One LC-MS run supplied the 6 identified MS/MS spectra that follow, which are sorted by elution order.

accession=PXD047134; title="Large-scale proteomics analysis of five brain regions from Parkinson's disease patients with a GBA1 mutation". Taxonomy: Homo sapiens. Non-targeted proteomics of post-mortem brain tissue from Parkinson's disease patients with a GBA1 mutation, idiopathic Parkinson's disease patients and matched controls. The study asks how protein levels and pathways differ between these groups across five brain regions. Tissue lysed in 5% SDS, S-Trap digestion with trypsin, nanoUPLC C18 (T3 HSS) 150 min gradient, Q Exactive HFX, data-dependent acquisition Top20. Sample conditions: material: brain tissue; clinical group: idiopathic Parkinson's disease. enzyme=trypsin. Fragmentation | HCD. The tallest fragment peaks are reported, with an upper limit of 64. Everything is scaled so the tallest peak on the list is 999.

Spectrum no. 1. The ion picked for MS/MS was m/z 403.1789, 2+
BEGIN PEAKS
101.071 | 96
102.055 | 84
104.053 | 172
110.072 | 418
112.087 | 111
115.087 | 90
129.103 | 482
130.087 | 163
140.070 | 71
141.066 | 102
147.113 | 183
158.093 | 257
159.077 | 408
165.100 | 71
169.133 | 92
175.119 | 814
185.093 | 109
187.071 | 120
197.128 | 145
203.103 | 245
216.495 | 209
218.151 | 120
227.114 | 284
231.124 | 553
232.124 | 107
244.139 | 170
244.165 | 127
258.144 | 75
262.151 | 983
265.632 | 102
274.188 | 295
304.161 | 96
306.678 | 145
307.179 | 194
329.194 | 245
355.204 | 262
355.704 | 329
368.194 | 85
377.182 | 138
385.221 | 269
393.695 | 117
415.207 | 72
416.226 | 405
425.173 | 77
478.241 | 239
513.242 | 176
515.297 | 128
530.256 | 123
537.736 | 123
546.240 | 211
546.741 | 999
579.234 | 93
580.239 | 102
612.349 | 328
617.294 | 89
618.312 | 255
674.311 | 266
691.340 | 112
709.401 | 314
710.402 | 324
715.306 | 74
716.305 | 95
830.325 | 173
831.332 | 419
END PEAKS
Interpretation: MGSPEER 90%
Elemental formula: C31H52N10O13S
Monoisotopic mass: 804.3436 Da
Precursor mass error: -0.4 ppm
Residues the ladder does not order: P4-E5
Matched peaks:
ion	m/z
imm E	102.06
imm M	104.05
imm R-NH3	112.09
y1-NH3	158.09
y1	175.12
y4^2+	265.63
y2	304.16
y4	530.26
y5	617.29
y6	674.31
Another precursor seems to contribute: TEKHPPVSPGR [z=3] - y3 329.19, y4 416.23, y5 515.30, y6 612.35, y7 709.40

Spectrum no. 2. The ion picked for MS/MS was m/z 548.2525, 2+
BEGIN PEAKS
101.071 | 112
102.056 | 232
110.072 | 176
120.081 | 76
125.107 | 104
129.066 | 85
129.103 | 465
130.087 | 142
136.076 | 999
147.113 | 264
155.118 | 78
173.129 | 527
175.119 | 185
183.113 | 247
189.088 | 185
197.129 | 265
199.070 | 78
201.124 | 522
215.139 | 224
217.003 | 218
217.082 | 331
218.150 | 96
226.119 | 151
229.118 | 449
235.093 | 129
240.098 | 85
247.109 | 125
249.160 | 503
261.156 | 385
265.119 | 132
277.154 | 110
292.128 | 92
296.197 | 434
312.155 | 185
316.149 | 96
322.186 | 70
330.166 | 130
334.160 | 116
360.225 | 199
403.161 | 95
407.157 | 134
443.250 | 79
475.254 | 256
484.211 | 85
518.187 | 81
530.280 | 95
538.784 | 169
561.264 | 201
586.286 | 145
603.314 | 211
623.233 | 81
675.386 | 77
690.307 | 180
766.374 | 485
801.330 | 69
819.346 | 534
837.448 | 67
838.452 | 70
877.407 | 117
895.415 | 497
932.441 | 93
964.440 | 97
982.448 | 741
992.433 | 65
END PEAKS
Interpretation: YLEEGEAER 99%
Elemental formula: C46H70N12O19
Monoisotopic mass: 1094.4880 Da
Precursor mass error: +2.2 ppm
Residues the ladder does not order: G5-E8
Matched peaks:
ion	m/z
imm E	102.06
imm Y	136.08
y1	175.12
a2	249.16
b2	277.15
y5	561.26
y6	690.31
y7-H2O	801.33
y7	819.35
y8	932.44
Another precursor seems to contribute: LSEYQDVNK [z=2] - y1 147.11, b2 201.12, y2 261.16, b3 330.17, y3 360.23, y4 475.25, y5 603.31, y6 766.37, y7 895.42, y8 982.45

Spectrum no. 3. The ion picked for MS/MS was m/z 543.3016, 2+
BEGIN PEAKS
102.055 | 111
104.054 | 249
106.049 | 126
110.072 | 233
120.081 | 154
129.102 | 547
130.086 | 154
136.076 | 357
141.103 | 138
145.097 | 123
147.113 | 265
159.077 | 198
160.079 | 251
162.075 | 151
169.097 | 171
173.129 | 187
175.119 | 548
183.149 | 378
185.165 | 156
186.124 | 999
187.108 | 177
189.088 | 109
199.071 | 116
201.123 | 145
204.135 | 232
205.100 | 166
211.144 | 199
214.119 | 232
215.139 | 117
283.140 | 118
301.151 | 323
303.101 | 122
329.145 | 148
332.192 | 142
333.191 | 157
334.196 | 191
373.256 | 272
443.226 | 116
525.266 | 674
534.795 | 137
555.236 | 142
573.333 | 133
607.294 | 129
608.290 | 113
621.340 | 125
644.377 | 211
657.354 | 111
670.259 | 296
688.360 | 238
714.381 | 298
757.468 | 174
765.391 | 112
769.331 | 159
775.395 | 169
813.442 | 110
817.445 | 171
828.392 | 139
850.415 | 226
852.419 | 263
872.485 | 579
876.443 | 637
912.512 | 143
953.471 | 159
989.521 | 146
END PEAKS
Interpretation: NVDLAIQQGK 99%
Elemental formula: C46H80N14O16
Monoisotopic mass: 1084.5877 Da
Precursor mass error: +0.9 ppm
Residues the ladder does not order: N1-V2, I6-Q7
Matched peaks:
ion	m/z
y1-H2O	129.10
y1-NH3	130.09
y1	147.11
a2	186.12
y2-NH3	187.11
y2	204.14
b2	214.12
a3	301.15
b3	329.15
y3	332.19
y4-NH3	443.23
prec-NH3^2+	534.80
y5	573.33
y6	644.38
y7	757.47
y8	872.49

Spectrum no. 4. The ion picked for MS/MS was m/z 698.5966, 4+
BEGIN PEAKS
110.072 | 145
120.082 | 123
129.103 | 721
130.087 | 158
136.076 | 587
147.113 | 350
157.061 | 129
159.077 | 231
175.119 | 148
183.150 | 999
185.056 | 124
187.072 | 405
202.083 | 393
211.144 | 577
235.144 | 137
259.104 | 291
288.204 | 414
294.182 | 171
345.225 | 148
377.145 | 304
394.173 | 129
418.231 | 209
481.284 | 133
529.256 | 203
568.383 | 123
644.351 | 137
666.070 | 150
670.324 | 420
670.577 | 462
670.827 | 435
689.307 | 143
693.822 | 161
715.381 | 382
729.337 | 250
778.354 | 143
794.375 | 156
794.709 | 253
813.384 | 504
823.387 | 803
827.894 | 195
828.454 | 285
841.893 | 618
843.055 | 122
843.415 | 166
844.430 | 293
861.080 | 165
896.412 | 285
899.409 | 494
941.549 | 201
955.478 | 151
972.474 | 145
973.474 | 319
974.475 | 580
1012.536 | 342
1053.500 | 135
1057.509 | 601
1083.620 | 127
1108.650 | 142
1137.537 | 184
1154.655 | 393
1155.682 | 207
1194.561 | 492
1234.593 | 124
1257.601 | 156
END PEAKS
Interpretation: LPISSSTSNLHVDREQDVITC(+57.02)YEK 90%
Elemental formula: C118H191N33O43S
Monoisotopic mass: 2790.3494 Da
Precursor mass error: +2.8 ppm
Residues the ladder does not order: S5-T7, S8-H11, D13-V18, I19-E23
Matched peaks:
ion	m/z
imm H	110.07
y1-H2O	129.10
y1-NH3	130.09
imm Y	136.08
y1	147.11
a2	183.15
b2	211.14
y23^4+	670.32
y23^4+ M+1	670.58
y23^4+ M+2	670.83
y12^2+	778.35
y20^3+	794.38
y20^3+ M+1	794.71
y6	813.38
y21^3+	823.39
y13^2+	827.89
y22^3+	861.08
y17^2+	1053.50
y9-H2O	1137.54

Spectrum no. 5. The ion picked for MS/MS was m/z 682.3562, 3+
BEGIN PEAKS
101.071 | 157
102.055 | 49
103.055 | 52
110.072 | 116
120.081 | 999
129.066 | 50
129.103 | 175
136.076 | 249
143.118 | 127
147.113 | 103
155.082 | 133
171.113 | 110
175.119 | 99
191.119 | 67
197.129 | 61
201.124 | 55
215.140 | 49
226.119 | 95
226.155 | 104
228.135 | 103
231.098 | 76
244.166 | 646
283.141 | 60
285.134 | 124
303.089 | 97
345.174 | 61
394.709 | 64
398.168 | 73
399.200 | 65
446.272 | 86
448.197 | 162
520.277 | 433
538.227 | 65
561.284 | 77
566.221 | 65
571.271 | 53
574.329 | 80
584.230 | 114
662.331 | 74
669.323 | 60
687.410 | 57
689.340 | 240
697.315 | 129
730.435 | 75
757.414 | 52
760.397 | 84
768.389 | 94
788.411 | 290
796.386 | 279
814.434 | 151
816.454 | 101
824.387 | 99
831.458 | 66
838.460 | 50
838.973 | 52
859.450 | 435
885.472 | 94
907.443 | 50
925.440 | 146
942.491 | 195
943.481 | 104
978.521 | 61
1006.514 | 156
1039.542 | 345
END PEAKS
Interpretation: FHYLQVAFPGAGDADLVPK 99%
Elemental formula: C97H141N23O26
Monoisotopic mass: 2044.0418 Da
Precursor mass error: +2.4 ppm
Residues the ladder does not order: F1-H2, D13-V17
Matched peaks:
ion	m/z
imm Q	101.07
imm H	110.07
imm F	120.08
GA internal	129.07
y1-H2O	129.10
imm Y	136.08
VA-CO internal	143.12
y1	147.11
PG internal	155.08
VA internal	171.11
VP internal	197.13
PGA internal	226.12
y2-H2O	226.16
QV internal	228.14
y2	244.17
PGAG internal	283.14
b2	285.13
b5^2+	345.17
b6^2+	394.71
PGAGD internal	398.17
y8-NH3^2+	399.20
b3	448.20
y11^2+	520.28
b4	561.28
b5	689.34
y7	757.41
b6	788.41
y8	814.43
a7	831.46
b7	859.45
y9	885.47
y10	942.49
a8	978.52
b8	1006.51
y11	1039.54

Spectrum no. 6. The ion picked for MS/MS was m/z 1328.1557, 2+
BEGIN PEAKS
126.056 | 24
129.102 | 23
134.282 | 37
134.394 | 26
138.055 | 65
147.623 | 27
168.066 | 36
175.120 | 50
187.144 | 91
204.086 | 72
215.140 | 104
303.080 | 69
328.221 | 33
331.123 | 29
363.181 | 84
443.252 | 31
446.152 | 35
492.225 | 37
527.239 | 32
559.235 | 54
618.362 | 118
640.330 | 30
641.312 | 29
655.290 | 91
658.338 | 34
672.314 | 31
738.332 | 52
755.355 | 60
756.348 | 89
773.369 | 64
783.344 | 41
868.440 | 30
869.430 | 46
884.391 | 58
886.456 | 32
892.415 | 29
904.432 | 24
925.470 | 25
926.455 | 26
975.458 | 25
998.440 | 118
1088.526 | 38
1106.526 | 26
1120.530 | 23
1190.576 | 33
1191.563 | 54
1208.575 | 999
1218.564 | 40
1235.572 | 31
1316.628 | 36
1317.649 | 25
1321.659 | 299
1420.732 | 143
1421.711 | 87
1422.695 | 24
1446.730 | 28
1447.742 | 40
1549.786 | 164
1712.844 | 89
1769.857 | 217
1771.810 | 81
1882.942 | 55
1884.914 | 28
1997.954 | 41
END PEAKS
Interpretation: TIIDNTDLGYEVLPINTQYEGMR 99%
Elemental formula: C116H183N29O40S
Monoisotopic mass: 2654.2898 Da
Precursor mass error: +2.7 ppm
Residues the ladder does not order: T1-I2, N5-T6, P14-I15, G21-M22
Matched peaks:
ion	m/z
y1	175.12
a2	187.14
b2	215.14
b3	328.22
DNT internal	331.12
y3	363.18
b4	443.25
DNTD internal	446.15
y4	492.23
b6-H2O	640.33
b6-NH3	641.31
y5	655.29
b6	658.34
b7-H2O	755.36
b7-NH3	756.35
b7	773.37
y6	783.34
b8-H2O	868.44
b8-NH3	869.43
y7	884.39
b8	886.46
b9-H2O	925.47
b9-NH3	926.46
y8	998.44
b10-H2O	1088.53
b10	1106.53
y10-H2O	1190.58
y10-NH3	1191.56
y10	1208.58
b11-NH3	1218.56
b11	1235.57
b12-H2O	1316.63
y11	1321.66
y12	1420.73
b13	1447.74
y13	1549.79
y14	1712.84
y15	1769.86
y16	1882.94
y17	1997.95